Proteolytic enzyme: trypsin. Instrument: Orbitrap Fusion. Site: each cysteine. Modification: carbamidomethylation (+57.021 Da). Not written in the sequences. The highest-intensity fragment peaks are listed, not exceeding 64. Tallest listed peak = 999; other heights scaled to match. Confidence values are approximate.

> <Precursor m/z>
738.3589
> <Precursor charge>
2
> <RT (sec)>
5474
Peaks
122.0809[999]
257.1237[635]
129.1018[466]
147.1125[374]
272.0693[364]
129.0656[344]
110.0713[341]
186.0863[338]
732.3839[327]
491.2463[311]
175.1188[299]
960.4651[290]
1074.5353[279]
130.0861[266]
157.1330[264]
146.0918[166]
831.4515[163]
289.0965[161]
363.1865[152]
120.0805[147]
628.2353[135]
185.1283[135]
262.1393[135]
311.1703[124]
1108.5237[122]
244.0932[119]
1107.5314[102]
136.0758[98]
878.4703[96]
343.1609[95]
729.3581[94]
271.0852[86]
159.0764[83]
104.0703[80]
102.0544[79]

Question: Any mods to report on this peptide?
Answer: Negative.

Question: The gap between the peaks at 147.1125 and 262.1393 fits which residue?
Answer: The spacing comes out at 115.0268. That corresponds to aspartate (D), residue mass 115.0269.

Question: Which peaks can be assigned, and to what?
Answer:
m/z 147.11: y1 +K
m/z 262.14: y2 +D
m/z 363.19: y3 +T
m/z 491.25: y5 +GA
m/z 732.38: y7 +LQ
m/z 831.45: y8 +V
m/z 1074.54: y10 +NE
m/z 289.10: b2 +QC
m/z 129.10: y1-H2O
m/z 130.09: y1-NH3
m/z 271.09: b2-H2O
m/z 272.07: b2-NH3
m/z 628.24: b5-NH3
m/z 729.36: precursor-H2O++
m/z 257.12: int. QGA
m/z 343.16: int. NEV
m/z 102.05: imm E

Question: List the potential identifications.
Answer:
1) QCINEVLQGATDK, probability 0.99